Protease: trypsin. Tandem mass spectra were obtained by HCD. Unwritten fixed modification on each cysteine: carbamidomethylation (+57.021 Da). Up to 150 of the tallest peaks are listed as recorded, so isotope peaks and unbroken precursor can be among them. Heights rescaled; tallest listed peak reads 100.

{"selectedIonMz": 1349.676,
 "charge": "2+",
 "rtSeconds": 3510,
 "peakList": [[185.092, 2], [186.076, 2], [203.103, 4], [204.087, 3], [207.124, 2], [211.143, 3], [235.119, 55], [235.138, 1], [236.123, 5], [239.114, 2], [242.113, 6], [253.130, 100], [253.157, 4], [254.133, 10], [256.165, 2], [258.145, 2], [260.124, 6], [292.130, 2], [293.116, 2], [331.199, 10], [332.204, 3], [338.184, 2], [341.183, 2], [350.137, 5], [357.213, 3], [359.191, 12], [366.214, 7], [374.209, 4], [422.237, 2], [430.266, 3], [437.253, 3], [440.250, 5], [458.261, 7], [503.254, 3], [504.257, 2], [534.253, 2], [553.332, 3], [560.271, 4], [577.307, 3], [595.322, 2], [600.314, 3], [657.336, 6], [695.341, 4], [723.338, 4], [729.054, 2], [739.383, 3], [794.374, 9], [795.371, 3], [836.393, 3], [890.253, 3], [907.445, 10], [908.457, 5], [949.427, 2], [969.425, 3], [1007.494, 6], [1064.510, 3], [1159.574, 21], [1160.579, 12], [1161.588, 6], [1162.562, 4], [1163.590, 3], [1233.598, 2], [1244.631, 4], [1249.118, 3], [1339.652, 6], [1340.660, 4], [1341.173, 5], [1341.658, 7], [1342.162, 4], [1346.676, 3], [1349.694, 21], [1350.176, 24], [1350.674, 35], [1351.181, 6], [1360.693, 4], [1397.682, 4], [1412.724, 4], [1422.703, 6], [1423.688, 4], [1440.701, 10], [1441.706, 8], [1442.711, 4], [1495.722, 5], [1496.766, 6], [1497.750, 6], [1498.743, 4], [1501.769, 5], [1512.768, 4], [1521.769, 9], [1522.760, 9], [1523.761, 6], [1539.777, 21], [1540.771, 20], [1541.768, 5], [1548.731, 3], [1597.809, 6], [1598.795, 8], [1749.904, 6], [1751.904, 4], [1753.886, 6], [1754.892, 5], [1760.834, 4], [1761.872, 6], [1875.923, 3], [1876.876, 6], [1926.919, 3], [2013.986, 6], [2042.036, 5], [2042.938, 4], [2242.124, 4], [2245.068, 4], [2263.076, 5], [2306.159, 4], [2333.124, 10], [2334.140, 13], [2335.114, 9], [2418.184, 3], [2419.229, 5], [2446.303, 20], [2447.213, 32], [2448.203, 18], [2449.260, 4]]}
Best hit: TTGVVLDSGDGVTHTVPIYEGYALPH (0.99)
Mods: none
Intensity explained: 57%
Cleavages seen: 17 of 25
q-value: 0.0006
Specificity: one end was not made by the enzyme
Stretches of unproven order: D7-D10, G11-V12, P17-I18, Y19-E20, P25-H26
Fragment ions:
253.130	y2
235.119	y2-H2O
1539.777	b16
1159.574	y10
1540.771	b16+i
2334.140	b23+i
359.191	b4
1160.579	y10+i
254.133	y2+i
1440.701	b15
331.199	a4
2333.124	b23
1521.769	b16-H2O
1522.760	b16-H2O+i
1441.706	b15+i
458.261	b5
366.214	y3
1341.658	y12-H2O
260.124	b3
1753.886	y16
1161.588	y10+2i
1523.761	b16-H2O+2i
242.113	b3-H2O
1422.703	b15-H2O
1597.809	y14
657.336	y6
1339.652	b14
1749.904	b18
1496.766	y13
1754.892	y16+i
236.123	y2-H2O+i
350.137	internal-YEG
1541.768	b16+2i
2042.036	b20
440.250	b5-H2O
1340.660	b14+i
374.209	internal-PIY
1442.711	b15+2i
560.271	internal-PIYEG
723.338	internal-PIYEGY
203.103	b2
1064.510	y20²⁺
503.254	internal-PIYE
437.253	y4
332.204	a4+i
553.332	b6-H2O
211.143	internal-PI
430.266	a5
357.213	internal-TGVV
600.314	y5
258.145	internal-TGV
949.427	y8
185.092	b2-H2O
293.116	internal-YE
341.183	b4-H2O
504.257	internal-PIYE+i
256.165	internal-GVV
338.184	internal-VTH
292.130	internal-GYA
239.114	internal-TH